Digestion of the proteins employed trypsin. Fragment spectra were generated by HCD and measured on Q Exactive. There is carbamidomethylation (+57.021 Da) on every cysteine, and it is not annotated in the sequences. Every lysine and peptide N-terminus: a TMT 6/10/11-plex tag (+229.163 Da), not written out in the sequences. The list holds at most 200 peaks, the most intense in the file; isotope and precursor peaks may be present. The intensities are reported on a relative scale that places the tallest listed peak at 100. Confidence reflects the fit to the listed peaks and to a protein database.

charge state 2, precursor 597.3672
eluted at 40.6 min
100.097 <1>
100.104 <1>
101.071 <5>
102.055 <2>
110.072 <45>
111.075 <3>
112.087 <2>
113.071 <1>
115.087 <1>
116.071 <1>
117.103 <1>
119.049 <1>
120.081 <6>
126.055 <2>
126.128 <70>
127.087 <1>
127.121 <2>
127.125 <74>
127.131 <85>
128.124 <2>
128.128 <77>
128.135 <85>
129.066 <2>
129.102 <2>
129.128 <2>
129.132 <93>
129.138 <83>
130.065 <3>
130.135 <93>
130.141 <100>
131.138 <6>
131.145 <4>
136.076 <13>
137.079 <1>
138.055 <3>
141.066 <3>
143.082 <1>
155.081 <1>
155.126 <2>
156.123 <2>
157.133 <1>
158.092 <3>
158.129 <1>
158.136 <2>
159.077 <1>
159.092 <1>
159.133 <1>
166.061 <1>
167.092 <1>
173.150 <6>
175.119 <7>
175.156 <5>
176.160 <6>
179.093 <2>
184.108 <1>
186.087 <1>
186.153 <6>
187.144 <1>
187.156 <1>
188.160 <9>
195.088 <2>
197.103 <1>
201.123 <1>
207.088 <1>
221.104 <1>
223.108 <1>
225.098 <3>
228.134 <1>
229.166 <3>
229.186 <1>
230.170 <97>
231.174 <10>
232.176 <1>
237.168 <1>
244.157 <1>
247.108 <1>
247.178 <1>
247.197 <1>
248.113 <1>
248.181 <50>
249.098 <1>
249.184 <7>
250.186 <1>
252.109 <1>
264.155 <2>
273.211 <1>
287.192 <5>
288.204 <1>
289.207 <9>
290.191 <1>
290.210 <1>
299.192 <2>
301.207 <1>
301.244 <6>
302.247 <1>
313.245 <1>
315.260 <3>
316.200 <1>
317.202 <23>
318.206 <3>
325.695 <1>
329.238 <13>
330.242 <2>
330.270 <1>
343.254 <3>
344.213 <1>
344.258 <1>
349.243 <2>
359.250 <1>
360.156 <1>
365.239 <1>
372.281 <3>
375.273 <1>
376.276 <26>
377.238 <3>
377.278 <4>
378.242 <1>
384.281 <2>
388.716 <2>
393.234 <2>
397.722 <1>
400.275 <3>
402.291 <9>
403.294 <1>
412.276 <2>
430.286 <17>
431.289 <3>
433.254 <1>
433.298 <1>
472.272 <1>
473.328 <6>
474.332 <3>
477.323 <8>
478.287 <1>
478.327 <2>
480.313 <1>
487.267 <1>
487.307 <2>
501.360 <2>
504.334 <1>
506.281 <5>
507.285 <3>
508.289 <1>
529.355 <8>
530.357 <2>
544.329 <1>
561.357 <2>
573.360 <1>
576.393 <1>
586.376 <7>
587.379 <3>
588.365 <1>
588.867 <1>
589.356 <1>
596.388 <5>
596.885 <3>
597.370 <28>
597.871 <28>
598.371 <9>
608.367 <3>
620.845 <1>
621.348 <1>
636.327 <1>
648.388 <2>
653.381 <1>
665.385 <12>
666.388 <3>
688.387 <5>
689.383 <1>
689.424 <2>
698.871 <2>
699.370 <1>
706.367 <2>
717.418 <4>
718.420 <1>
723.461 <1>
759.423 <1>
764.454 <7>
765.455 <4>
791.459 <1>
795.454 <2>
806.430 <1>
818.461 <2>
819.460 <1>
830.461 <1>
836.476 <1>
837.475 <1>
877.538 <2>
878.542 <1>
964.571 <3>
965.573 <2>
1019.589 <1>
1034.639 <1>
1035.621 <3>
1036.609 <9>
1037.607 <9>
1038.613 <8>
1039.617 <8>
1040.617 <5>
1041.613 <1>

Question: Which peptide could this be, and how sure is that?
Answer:
#1 SIVGMTK	99%

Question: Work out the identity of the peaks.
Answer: tag reporter 126.128, tag reporter 127.121, tag reporter 127.125, tag reporter 127.131, tag reporter 128.124, tag reporter 128.128, tag reporter 128.135, tag reporter 129.128, tag reporter 129.132, tag reporter 129.138, tag reporter 130.135, tag reporter 130.141, tag reporter 131.138, tag reporter 131.145, cleaved tag 230.170, cleaved tag isotope 231.174, cleaved tag 2nd isotope 232.176, a1 289.207, a1 isotope 290.210, b1 317.202, b1 isotope 318.206, y1-NH3 359.250, y1 376.276, y1 isotope 377.278, a2 402.291, a2 isotope 403.294, b2-H2O 412.276, b2 430.286, b2 isotope 431.289, y2 477.323, y2 isotope 478.327, a3 501.360, b3 529.355, b3 isotope 530.357, b4 586.376, b4 isotope 587.379, parent-H2O(2+) 588.365, parent-H2O(2+) isotope 588.867, parent(2+) 597.370, parent(2+) isotope 597.871, parent(2+) 2nd isotope 598.371, y3 608.367, y4 665.385, y4 isotope 666.388, a5 689.424, b5 717.418, b5 isotope 718.420, y5 764.454, y5 isotope 765.455, b6 818.461, b6 isotope 819.460, y6 877.538, y6 isotope 878.542

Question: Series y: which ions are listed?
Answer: y1, y2, y3, y4, y5 and y6.

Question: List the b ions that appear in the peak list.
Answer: b1, b2, b3, b4, b5 and b6.

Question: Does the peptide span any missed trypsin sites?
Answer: Missed sites: 0.